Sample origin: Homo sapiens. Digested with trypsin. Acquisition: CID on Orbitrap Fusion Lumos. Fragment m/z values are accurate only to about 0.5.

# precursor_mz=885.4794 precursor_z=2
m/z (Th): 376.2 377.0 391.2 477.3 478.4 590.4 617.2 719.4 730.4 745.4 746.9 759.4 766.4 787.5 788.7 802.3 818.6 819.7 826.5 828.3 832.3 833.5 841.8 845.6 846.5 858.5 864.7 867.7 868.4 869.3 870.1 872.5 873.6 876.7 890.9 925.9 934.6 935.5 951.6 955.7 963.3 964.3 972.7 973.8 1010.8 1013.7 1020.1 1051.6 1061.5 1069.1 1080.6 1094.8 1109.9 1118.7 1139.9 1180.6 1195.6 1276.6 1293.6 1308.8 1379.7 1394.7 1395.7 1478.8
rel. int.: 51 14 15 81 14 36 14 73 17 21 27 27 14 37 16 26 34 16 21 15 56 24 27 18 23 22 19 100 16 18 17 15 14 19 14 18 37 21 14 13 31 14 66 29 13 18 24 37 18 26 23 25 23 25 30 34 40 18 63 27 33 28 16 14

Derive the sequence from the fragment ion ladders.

The uncharged mass of the precursor at m/z 885.4794 (2+) is 1768.944 Da.

The y ladder begins at 19.018 (water plus a proton) and is read from the C-terminus:
y1 376.2: +357.2 = K(+229.16)
y2 477.3: +101.1 = T
y3 590.4: +113.1 = L/I
y4 719.4: +129.0 = E
y5 818.6: +99.2 = V
y7 1080.6: +262.0 = a gap consistent with D + F, or D + M(+15.99), or M + M, or V + Y
y8 1195.6: +115.0 = D
y9 1308.8: +113.2 = L/I
y10 1379.7: +70.9 = A
From the last y ion to the whole peptide (MH+): 390.3 = residues left unassigned

For the b series, read from the N-terminus and start from a proton (1.007):
b? 391.2: +390.2 = residues left unassigned
b? 1051.6: +660.4 = residues left unassigned
b? 1180.6: +129.0 = E
b? 1293.6: +113.0 = L/I
b? 1394.7: +101.1 = T
MH+ - H2O - last b ion: 357.2 = K(+229.16)

These steps get as far as <390.2>ALD<262.0>VELTK[+229.1629], leaving the gaps open. Each L may be isoleucine.

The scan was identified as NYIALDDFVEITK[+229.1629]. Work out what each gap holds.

390.2 Da is NYI, whose residues add up to 390.190.
262.0 Da is DF, whose residues add up to 262.095.
Whole peptide: calculated 1768.945 Da, measured 1768.944.

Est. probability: 99%
Identified fragments:
- 376.2: y1
- 477.3: y2
- 590.4: y3
- 719.4: y4
- 818.6: y5
- 1080.6: y7
- 1195.6: y8
- 1308.8: y9
- 1379.7: y10
- 746.9: y11^2+
- 391.2: b3
- 1051.6: b9
- 1180.6: b10
- 1293.6: b11
- 1394.7: b12
- 1276.6: b11-NH3
- 876.7: prec-H2O^2+
- 478.4: y2 isotope
- 819.7: y5 isotope
- 1395.7: b12 isotope